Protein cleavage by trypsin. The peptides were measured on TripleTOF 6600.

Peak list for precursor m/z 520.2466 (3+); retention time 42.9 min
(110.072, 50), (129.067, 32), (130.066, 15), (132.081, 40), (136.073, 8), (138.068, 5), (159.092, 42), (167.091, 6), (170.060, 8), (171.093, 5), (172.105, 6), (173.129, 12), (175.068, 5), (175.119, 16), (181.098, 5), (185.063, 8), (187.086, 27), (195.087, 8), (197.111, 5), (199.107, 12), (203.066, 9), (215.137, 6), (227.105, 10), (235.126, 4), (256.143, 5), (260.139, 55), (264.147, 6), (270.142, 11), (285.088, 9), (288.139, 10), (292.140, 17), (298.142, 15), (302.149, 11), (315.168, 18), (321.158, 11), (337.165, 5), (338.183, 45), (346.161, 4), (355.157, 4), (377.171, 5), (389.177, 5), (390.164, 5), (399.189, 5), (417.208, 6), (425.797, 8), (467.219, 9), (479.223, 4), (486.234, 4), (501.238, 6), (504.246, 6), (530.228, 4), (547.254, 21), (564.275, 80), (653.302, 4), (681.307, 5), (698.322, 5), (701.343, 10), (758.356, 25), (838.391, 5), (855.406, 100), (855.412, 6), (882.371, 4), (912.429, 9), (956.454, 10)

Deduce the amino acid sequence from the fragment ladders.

Neutral precursor mass: 1557.718 Da, from m/z 520.2466 at charge 3+.

y-ion series, C-terminus onward, starting at 19.018 (water plus a proton):
y1 175.119: +156.101 = R
y2 338.183: +163.064 = Y
y3 467.219: +129.036 = E
y4 564.275: +97.056 = P
y5 701.343: +137.068 = H
y6 758.356: +57.013 = G
y7 855.412: +97.056 = P
y8 956.454: +101.042 = T
From: last y ion; to: whole peptide (MH+); difference: 602.27 = a stretch that the mass alone does not identify

Sequence with mass gaps: <602.27>TPGHPEYR.

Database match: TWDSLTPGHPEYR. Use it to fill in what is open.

TWDSL weighs 602.270, for the gap of 602.27.
Calculated mass 1557.721 Da; observed 1557.718 Da.

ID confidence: very high, 99%
Annotation: 110.072 is imm H, 159.092 is imm W, 167.091 is GH-CO internal, 175.119 is y1, 181.098 is TP-H2O internal, 195.087 is GH internal, 199.107 is TP internal, 203.066 is DS internal, 215.137 is LT internal, 260.139 is a2, 288.139 is b2, 292.140 is PGH internal, 321.158 is y2-NH3, 338.183 is y2, 390.164 is PEY internal, 467.219 is y3, 547.254 is y4-NH3, 564.275 is y4, 701.343 is y5, 758.356 is y6, 838.391 is y7-NH3, 855.412 is y7, 956.454 is y8